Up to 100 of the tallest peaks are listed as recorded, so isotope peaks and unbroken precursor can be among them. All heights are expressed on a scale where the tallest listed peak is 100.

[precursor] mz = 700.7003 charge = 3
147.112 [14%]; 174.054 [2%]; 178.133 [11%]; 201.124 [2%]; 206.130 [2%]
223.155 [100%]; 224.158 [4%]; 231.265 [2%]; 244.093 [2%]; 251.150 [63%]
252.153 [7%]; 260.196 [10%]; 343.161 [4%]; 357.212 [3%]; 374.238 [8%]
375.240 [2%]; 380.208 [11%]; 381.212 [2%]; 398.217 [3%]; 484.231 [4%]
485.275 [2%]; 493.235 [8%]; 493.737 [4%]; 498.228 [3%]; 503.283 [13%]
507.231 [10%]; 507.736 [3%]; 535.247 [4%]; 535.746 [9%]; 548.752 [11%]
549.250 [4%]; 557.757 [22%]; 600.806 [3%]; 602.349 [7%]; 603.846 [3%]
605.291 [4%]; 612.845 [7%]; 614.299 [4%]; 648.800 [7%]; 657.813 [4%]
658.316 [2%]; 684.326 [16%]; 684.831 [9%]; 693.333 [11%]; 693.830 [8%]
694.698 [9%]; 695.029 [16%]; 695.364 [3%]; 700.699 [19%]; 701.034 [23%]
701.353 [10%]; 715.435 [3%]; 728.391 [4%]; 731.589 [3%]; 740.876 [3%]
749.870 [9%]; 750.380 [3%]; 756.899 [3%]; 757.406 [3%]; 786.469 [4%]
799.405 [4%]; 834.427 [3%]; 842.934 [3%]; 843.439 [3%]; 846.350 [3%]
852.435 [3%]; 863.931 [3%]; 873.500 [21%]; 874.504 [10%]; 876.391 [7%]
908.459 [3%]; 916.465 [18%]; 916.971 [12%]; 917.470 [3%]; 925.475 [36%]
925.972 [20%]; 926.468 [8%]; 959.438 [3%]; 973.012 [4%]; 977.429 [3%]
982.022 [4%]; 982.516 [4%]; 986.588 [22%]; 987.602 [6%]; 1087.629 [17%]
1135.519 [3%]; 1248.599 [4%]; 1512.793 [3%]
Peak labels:
mz,ion
147.112,y1
201.124,LS internal
223.155,a2
224.158,a2 iso1
244.093,EN internal
251.150,b2
252.153,b2 iso1
260.196,y2
343.161,VEN internal
357.212,y3-NH3
374.238,y3
375.240,y3 iso1
380.208,b3-H2O
381.212,b3-H2O iso1
398.217,b3
485.275,y4-H2O
498.228,b9-H2O²⁺
503.283,y4
507.231,b9²⁺
507.736,b9²⁺ iso1
548.752,b10-H2O²⁺
549.250,b10-H2O²⁺ iso1
557.757,b10²⁺
602.349,y5
603.846,y11-H2O²⁺
605.291,b11-H2O²⁺
612.845,y11²⁺
614.299,b11²⁺
648.800,b12-H2O²⁺
657.813,b12²⁺
658.316,b12²⁺ iso1
684.326,b13-H2O²⁺
684.831,b13-H2O²⁺ iso1
693.333,b13²⁺
693.830,b13²⁺ iso1
694.698,parent-H2O³⁺
695.029,parent-NH3³⁺
695.364,parent-NH3³⁺ iso1
700.699,parent³⁺
701.034,parent³⁺ iso1
715.435,y6
728.391,y14²⁺
740.876,b14-H2O²⁺
749.870,b14²⁺
756.899,y15²⁺
757.406,y15²⁺ iso1
786.469,y7
799.405,b15²⁺
842.934,y16-H2O²⁺
843.439,y16-H2O²⁺ iso1
863.931,b16²⁺
873.500,y8
874.504,y8 iso1
876.391,b8
916.465,y17-H2O²⁺
916.971,y17-H2O²⁺ iso1
917.470,y17-H2O²⁺ iso2
925.475,y17²⁺
925.972,y17²⁺ iso1
926.468,y17²⁺ iso2
973.012,y18-H2O²⁺
982.022,y18²⁺
982.516,y18²⁺ iso1
986.588,y9
1087.629,y10
1512.793,y15
Call: HIFW[Trp->Kynurenin]GSGSHTLSALVENLK [strong]
Modifications: oxidation to kynurenine on W4; Elemental formula: C95H146N26O28; Monoisotopic mass: 2099.0800 Da; Mass error: -0.4 ppm; Share of listed intensity explained: 88%; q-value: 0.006; Protein: Transferrin receptor protein 1 (Tfrc, Q62351); Organism: Mus musculus; Order not fixed by the main ion series: S6-S8

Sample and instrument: The biological source of the sample is Mus musculus. Recorded for this sample: material: macrophages; treatment: interleukin-4; extract: K-ε-GG ubiquitin remnant peptide enrichment. Digested with trypsin. Fragment spectra were generated by HCD and measured on Q Exactive.